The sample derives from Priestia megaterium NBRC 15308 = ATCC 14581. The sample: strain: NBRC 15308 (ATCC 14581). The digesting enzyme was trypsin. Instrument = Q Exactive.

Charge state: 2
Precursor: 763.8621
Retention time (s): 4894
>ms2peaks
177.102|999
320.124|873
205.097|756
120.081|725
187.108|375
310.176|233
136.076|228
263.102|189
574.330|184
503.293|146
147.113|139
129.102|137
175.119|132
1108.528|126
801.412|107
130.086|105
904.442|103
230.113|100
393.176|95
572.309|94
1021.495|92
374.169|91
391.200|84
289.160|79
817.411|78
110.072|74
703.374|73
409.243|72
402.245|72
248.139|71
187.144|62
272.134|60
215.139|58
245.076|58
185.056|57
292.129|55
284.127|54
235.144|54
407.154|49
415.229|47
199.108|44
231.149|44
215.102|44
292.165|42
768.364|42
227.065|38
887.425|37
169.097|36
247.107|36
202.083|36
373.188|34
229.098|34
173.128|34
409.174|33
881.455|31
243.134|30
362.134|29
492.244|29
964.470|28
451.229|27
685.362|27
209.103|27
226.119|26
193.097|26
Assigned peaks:
mz,ion
147.113,y1
310.176,y2
409.243,y3
572.309,y4
801.412,y6
964.470,y7
1021.495,y8
1108.528,y9
205.097,b2
320.124,b3
129.102,y1-H2O
130.086,y1-NH3
292.165,y2-H2O
177.102,a2
292.129,a3
169.097,int VS-H2O
187.108,int VS
215.102,int DV
230.113,int TQ
263.102,int FD
393.176,int YTQ
409.174,int SGYT
492.244,int TQYV
120.081,immonium F
136.076,immonium Y
Proposed sequence: GFDVSGYTQYVYK
Certainty: secure
Chemical formula: C72H99N15O22
Mass error: +0.5 ppm
Explained intensity: 71%
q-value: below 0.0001
From protein: LysM domain protein (BG04_5496, A0A0B6A9K9)
Species: Priestia megaterium
Observed mass: 1525.710 Da
Residues whose order the peaks leave open: G1-F2, T8-Q9
Likely interfering peptide: IEAHFTSLEDELSNEATLNR (3+, m/z 763.70): y1 175.119, b2 243.134, y2 289.160, y3 402.245, b4 451.229, y4 503.293, y5 574.330, y6 703.374, y7 817.411, y8 904.442